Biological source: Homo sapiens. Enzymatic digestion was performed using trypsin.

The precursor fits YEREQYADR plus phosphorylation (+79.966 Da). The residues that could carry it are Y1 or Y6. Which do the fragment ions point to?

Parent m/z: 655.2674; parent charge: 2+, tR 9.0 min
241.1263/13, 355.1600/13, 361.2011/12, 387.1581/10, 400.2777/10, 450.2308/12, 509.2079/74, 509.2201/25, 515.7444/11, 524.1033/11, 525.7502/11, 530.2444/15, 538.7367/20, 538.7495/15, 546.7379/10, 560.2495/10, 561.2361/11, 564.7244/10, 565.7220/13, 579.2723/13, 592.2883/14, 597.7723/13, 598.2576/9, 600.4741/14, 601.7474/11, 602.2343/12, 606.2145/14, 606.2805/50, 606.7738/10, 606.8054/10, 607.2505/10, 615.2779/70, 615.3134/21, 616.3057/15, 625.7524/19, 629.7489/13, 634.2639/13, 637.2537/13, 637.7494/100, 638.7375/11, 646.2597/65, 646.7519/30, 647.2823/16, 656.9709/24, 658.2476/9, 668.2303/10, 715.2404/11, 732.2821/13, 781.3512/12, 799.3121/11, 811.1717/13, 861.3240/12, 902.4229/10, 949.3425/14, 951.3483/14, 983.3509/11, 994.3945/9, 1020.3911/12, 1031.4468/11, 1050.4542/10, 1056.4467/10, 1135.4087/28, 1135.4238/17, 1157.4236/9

The ions y(7)++ at 509.2079, y(5)+ at 732.2821 and y(6)+ at 861.3240 fit Y6 and not Y1. Y6 carries the modification: YEREQY[Phospho]ADR.

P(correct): 99%
Annotation:
509.2079: y(7)++
560.2495: b(4)-H2O+
561.2361: b(4)-NH3+
564.7244: y(8)-H2O++
606.2805: precursor-H3PO4++
646.2597: precursor-H2O++
646.7519: precursor-NH3++
715.2404: y(5)-NH3+
732.2821: y(5)+
861.3240: y(6)+
949.3425: b(6)+
1020.3911: b(7)+
1135.4087: b(8)+